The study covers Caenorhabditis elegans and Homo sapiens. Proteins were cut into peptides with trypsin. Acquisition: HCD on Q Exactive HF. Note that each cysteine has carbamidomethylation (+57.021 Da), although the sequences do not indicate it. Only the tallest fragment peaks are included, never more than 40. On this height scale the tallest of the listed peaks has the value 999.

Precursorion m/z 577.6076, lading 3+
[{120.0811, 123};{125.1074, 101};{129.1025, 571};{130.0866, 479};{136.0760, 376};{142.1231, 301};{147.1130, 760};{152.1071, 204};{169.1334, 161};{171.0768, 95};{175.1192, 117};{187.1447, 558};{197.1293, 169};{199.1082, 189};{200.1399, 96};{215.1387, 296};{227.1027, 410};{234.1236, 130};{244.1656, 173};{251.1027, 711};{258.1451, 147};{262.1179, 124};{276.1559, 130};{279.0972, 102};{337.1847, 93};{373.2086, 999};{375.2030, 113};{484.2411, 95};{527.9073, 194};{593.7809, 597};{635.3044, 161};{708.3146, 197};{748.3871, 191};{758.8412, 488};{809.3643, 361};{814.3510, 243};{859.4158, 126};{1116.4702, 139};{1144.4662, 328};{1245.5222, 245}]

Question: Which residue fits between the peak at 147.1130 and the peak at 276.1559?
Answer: The observed gap, 129.0429, agrees with the residue mass of glutamate (E), 129.0426.

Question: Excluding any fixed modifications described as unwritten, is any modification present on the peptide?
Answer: Nope.

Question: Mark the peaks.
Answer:
m/z 147.1130: y1 +K
m/z 276.1559: y2 +E
m/z 373.2086: y3 +P
m/z 593.7809: y10²⁺
m/z 708.3146: y12²⁺ +ND
m/z 758.8412: y13²⁺ +T
m/z 809.3643: y14²⁺ +T
m/z 215.1387: b2 +LT
m/z 129.1025: y1-H2O
m/z 130.0866: y1-NH3
m/z 258.1451: y2-H2O
m/z 484.2411: y4-H2O
m/z 197.1293: b2-H2O
m/z 187.1447: a2
m/z 199.1082: internal EP-CO
m/z 227.1027: internal EP

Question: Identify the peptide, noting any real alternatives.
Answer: LTTNDGPRNEMEPEK, 99%

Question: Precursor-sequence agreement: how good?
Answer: The m/z should be 577.6053 in theory, so the error is +4.0 ppm.

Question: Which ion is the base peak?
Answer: The peak at m/z 373.2086 is the ion y3, which here means the last 3 residues (PEK), charge 1+.

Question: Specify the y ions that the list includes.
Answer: y1, y2, y3, y10, y12, y13 and y14.